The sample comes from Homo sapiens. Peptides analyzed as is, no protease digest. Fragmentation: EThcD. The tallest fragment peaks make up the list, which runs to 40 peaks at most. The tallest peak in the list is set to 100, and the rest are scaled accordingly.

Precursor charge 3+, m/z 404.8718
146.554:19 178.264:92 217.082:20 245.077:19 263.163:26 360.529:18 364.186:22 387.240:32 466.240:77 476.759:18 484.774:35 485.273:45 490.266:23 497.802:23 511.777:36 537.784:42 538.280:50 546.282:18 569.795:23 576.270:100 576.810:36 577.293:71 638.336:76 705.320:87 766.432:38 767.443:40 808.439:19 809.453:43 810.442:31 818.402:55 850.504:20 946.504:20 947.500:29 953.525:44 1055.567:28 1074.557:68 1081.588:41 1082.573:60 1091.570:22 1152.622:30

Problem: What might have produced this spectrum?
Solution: DEWKELKQH (99%)

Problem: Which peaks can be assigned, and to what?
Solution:
| m/z | ion |
|---|---|
| 217.082 | a2 |
| 245.077 | b2 |
| 263.163 | y4++ |
| 476.759 | z7++ |
| 484.774 | y7++ |
| 537.784 | c8++ |
| 576.270 | c4 |
| 638.336 | z5 |
| 705.320 | c5 |
| 766.432 | z6 |
| 767.443 | z6+H |
| 818.402 | c6 |
| 946.504 | c7 |
| 953.525 | z7+H |
| 1074.557 | c8 |

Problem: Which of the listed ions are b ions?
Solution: b2.